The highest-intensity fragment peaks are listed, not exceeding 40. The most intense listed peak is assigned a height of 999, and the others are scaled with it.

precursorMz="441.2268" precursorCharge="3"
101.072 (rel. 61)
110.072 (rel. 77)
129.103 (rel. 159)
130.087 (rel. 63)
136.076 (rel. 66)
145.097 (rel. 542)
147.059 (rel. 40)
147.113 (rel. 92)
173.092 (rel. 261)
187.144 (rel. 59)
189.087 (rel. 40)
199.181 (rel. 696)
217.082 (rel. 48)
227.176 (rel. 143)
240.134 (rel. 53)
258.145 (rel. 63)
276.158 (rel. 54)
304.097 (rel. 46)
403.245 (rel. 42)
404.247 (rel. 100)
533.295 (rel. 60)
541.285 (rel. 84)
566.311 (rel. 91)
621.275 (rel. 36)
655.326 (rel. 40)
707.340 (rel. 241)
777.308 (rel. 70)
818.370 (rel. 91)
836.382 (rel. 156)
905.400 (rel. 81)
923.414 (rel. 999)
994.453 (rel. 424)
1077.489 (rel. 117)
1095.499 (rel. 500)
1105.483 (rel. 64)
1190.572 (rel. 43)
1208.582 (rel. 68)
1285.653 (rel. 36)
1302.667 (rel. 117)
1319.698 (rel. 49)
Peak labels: y(1) +K at 147.113; y(2) +E at 276.158; y(3) +K at 404.247; y(4) +E at 533.295; y(5) +C(pam) at 707.340; y(6) +E at 836.382; y(7) +S at 923.414; y(8) +A at 994.453; y(9) +T at 1095.499; y(10) +I at 1208.582; b(2) +II at 227.176; y(1)-H2O at 129.103; y(1)-NH3 at 130.087; y(2)-H2O at 258.145; y(6)-H2O at 818.370; y(7)-H2O at 905.400; y(9)-H2O at 1077.489; y(10)-H2O at 1190.572; a(2) at 199.181; int(TA-CO) at 145.097; int(TA) at 173.092; int(SE-CO) at 189.087; int(SE) at 217.082; int(EC(pam)) at 304.097
Best candidate: IITASEC(pam)EKEK
Assignment confidence: probable, 90%
Elemental formula: C55H96N14O21S
Calculated monoisotopic mass: 1320.6595 Da
Precursor mass error: -0.7 ppm
Explained intensity: 84%
Bonds covered: 10 of 10
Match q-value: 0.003
From protein: Uncharacterized protein (Tb11.02.0350, Q386N5)
Species: Trypanosoma brucei
Precursor neutral mass: 1320.659 Da
Residues whose order the peaks leave open: none

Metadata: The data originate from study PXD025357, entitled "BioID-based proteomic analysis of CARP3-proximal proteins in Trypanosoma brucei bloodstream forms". Origin (species): Trypanosoma brucei. Recorded for this sample: material: cells; time: bloodstream form. Cleaved with trypsin. Acquisition was done on Q Exactive. Peaks come from MaxQuant's processed lists, in which most multiply charged fragments are given as 1+.